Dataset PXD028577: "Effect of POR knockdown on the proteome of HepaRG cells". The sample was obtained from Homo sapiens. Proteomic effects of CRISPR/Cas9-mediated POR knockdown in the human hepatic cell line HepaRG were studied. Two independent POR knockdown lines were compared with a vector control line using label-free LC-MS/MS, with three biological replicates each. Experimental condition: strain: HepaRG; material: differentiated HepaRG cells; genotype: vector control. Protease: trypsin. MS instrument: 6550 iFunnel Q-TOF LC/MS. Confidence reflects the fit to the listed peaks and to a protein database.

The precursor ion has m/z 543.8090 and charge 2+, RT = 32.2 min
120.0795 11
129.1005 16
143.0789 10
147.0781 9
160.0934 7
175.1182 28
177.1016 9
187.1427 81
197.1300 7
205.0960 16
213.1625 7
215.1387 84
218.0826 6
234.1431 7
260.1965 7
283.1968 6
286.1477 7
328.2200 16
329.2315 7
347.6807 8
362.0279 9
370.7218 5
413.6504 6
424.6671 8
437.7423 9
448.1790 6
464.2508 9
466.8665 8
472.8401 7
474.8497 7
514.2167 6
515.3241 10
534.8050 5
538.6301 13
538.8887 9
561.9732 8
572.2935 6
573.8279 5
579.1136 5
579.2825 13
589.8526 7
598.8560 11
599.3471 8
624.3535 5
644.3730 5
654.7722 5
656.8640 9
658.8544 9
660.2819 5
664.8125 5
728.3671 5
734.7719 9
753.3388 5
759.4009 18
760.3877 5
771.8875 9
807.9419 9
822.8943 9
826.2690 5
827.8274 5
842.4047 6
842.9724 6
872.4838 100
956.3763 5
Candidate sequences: {"TILDELVQR": 0.99}
Modifications: none | Monoisotopic mass: 1085.6081 Da | Explained intensity: 48% | Cleavages seen: 5 of 8 | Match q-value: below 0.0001 | Measured neutral mass: 1085.603 Da | Residues whose order the peaks leave open: T1-I2, L6-Q8
Peak identities:
mz,ion
175.1182,y1
515.3241,y4
644.3730,y5
759.4009,y6
872.4838,y7
215.1387,b2
328.2200,b3
572.2935,b5
286.1477,y2-NH3
197.1300,b2-H2O
187.1427,a2
534.8050,p-H2O++